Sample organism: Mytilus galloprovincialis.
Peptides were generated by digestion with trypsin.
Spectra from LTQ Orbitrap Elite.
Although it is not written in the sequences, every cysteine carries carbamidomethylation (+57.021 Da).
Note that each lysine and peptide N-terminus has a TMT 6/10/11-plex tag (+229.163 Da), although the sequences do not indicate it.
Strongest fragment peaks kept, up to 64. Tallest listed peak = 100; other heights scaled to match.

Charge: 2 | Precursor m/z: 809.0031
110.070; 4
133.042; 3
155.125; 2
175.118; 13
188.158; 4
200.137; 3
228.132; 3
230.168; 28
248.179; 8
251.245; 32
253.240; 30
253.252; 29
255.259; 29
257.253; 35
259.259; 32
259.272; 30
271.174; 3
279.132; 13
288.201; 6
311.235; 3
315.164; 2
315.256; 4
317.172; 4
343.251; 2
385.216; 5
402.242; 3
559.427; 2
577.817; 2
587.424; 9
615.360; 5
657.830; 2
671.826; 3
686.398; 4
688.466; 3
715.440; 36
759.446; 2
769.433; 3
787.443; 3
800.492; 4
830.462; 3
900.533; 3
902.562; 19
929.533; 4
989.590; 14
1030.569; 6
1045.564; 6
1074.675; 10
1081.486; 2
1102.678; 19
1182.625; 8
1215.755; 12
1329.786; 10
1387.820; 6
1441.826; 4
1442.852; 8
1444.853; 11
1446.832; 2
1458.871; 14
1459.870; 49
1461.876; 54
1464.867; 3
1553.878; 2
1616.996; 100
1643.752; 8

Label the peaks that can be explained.
y1: 175.118
intact tag: 230.168
y2-NH3: 271.174
y2: 288.201
y3-NH3: 385.216
y3: 402.242
a1: 559.427
b1: 587.424
b2: 688.466
y6: 715.440
precursor-NH3^2: 800.492
y7: 830.462
b4: 902.562
y8: 929.533
b5: 989.590
y9: 1030.569
a6: 1074.675
b6: 1102.678
b7: 1215.755
b8: 1329.786
precursor: 1616.996

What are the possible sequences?
KTVDSLLNLR
Probability correct: 99%

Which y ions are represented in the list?
y1, y2, y3, y6, y7, y8 and y9.